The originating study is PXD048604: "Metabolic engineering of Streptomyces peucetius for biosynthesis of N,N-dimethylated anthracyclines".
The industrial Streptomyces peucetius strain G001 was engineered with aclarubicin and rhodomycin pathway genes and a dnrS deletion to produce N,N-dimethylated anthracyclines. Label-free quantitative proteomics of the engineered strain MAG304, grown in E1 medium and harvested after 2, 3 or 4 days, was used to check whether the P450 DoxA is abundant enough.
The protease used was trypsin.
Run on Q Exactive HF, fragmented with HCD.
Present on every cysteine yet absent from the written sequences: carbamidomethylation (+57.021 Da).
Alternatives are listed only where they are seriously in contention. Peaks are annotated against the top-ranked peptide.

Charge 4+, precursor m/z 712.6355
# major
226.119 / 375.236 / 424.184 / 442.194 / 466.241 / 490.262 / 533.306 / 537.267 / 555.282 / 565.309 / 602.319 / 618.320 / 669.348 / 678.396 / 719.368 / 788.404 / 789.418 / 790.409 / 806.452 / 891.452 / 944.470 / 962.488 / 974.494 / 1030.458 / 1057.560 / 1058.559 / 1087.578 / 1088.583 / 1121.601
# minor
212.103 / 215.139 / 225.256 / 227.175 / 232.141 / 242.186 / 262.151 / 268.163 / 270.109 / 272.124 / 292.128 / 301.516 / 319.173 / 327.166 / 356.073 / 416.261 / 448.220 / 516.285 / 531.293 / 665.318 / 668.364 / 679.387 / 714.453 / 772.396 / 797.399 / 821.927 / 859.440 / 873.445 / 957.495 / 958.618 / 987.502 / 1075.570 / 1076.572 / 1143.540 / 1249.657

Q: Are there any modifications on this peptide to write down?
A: No, nothing to report.

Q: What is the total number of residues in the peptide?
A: Length: 26 residues.

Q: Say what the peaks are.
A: 262.151 (y2 +SR), 375.236 (y3 +L), 490.262 (y4 +D), 618.320 (y5 +Q), 719.368 (y6 +T), 790.409 (y7 +A), 891.452 (y8 +T), 962.488 (y9 +A), 1075.570 (y10 +L), 242.186 (b2 +LK), 533.306 (b4 +YQ), 974.494 (b8), 1087.578 (b9 +L), 772.396 (y7-H2O), 873.445 (y8-H2O), 944.470 (y9-H2O), 1057.560 (y10-H2O), 516.285 (b4-NH3), 821.927 (b15-NH3(2+)), 215.139 (int TL), 226.119 (int QP), 227.175 (int LL), 292.128 (int YQ), 327.166 (int PQT), 442.194 (int PQTD), 668.364 (int PQTDLL), 1058.559 (y10-H2O 13C), 1076.572 (y10 13C), 1088.583 (b9 13C)

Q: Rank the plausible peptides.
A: LKYQPQTDLLEGTATLLATATQDLSR - 0.99
Likely interfering peptide: STTPPVLAAELAQAWADIQR, charge 3, m/z 713.38; its peaks: 416.261 (y3), 788.404 (y6), 859.440 (y7), 987.502 (y8)